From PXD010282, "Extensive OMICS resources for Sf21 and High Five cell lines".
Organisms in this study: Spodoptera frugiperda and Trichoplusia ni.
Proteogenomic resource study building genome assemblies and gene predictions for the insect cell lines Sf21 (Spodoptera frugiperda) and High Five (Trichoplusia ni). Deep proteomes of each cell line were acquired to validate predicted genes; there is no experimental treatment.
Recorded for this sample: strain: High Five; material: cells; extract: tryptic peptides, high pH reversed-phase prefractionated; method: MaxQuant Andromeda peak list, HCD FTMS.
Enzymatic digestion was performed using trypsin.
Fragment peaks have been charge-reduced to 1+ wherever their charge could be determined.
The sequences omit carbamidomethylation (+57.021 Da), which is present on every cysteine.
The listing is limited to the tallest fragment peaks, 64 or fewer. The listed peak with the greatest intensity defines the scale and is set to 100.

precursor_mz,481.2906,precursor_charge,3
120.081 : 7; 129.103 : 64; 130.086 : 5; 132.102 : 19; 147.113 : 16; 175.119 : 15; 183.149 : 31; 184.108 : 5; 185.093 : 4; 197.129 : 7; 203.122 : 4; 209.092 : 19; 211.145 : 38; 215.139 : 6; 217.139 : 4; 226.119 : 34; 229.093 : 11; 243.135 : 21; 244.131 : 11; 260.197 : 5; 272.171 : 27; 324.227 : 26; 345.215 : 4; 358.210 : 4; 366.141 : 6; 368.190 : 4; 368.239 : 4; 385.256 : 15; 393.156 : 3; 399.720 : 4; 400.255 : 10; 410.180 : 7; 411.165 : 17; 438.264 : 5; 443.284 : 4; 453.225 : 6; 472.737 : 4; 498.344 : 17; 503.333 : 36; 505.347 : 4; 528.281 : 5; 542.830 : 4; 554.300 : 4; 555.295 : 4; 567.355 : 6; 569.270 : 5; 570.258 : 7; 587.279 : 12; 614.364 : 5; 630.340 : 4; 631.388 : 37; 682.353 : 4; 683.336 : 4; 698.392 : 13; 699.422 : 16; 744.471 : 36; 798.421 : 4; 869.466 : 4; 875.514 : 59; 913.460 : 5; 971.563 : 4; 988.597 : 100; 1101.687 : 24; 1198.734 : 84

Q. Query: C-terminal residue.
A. Residue: arginine (R).

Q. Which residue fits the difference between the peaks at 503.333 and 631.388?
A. It works out to 128.055, which fits glutamine (Q) (residue mass 128.059).

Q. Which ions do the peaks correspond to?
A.
  175.119 y1
  503.333 y4
  631.388 y5
  744.471 y6
  875.514 y7
  438.264 y7^2
  988.597 y8
  1101.687 y9
  1198.734 y10
  244.131 b2
  567.355 b5
  698.392 b6
  614.364 y5-NH3
  971.563 y8-NH3
  542.830 y9-NH3^2
  226.119 b2-H2O
  183.149 internal PL-CO
  211.145 internal PL
  324.227 internal PLL

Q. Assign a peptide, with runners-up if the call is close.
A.
  DKPLLMLQSIKR (firm, 98%)

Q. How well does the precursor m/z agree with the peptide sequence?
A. A theoretical m/z of 481.2902 puts the error at +0.9 ppm.

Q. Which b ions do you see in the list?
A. b2, b5 and b6.